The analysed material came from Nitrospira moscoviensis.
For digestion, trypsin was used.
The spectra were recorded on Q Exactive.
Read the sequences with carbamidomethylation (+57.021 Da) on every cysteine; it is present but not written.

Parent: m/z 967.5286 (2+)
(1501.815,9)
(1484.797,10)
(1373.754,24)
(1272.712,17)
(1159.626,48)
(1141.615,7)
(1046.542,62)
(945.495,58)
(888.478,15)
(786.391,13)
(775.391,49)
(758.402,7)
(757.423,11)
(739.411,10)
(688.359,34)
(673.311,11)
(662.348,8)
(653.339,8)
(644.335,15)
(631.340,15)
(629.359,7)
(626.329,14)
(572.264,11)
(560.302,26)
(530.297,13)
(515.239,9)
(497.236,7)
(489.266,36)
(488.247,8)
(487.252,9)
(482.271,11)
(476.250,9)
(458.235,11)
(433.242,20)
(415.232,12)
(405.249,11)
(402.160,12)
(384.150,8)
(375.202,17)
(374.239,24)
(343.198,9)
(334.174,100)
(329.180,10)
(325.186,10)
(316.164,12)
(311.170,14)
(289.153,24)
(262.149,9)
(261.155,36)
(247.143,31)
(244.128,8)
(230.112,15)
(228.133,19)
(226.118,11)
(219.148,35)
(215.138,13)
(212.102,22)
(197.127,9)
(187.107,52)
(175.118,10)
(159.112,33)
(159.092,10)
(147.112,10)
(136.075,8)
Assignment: SVFVQTLLTGLSGAADLNK
ID confidence: 0.99
Modifications: none
Elemental formula: C86H144N22O28
Matched intensity: 81%
Protein match: Peptidase C14 caspase domain-containing protein (NITMOv2_3180, A0A0K2GFF4)
Species: Nitrospira moscoviensis
Precursor neutral mass: 1933.043 Da
Order not fixed by the main ion series: S1-V2
Matched peaks: 147.112: y1, 159.112: a2, 187.107: b2, 197.127: int(TL-H2O), 212.102: int(QT-H2O), 215.138: int(TL), 219.148: int(VF-CO), 228.133: int(VQ), 230.112: int(QT), 244.128: y2-NH3, 247.143: int(VF), 261.155: y2, 311.170: int(VQT-H2O), 316.164: b3-H2O, 325.186: int(QTL-H2O), 329.180: int(VQT), 334.174: b3, 343.198: int(QTL), 374.239: y3, 375.202: int(FVQ), 405.249: a4, 415.232: b4-H2O, 433.242: b4, 476.250: int(FVQT), 489.266: y4, 560.302: y5, 631.340: y6, 644.335: b6-H2O, 662.348: b6, 688.359: y7, 757.423: b7-H2O, 758.402: b7-NH3, 775.391: y8, 888.478: y9, 945.495: y10, 1046.542: y11, 1141.615: y12-H2O, 1159.626: y12, 1272.712: y13, 1373.754: y14, 1484.797: y15-NH3, 1501.815: y15